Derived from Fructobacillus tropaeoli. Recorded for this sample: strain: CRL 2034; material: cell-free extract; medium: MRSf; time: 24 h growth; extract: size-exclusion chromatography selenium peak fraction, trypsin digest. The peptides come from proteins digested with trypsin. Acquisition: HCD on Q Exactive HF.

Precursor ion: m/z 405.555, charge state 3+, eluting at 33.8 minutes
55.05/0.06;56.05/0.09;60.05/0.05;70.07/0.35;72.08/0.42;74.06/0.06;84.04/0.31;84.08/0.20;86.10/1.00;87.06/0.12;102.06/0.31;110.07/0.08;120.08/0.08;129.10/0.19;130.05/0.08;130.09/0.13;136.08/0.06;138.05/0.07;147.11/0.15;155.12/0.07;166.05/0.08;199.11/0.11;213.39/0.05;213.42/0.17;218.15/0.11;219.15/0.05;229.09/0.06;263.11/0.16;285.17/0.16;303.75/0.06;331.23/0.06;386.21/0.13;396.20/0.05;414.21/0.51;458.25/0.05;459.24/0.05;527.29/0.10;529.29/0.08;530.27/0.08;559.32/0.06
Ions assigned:
y1+ +K: 147.11
y1++: 74.06
y2+ +A: 218.15
y3+ +L: 331.23
y5+ +NN: 559.32
b2+ +RQ: 285.17
b3+ +E: 414.21
b4+ +L: 527.29
y1-H2O+: 129.10
y1-NH3+: 130.09
b3-H2O+: 396.20
a3+: 386.21
int. NN: 229.09
imm E-H2O: 84.04
imm K-NH3: 84.08
imm L/I: 86.10
imm N: 87.06
imm E: 102.06
Proposed sequence: RQELENNLAK
How sure: 99%
Modifications: none; Matched intensity: 61%; Bond coverage: 7 of 9; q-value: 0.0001; Protein: UspA family (UspA) (FTRO_0041420, A0A3F3HB29); Residues: 70-79; Neutral mass: 1213.643 Da; Stretches of unproven order: R1-Q2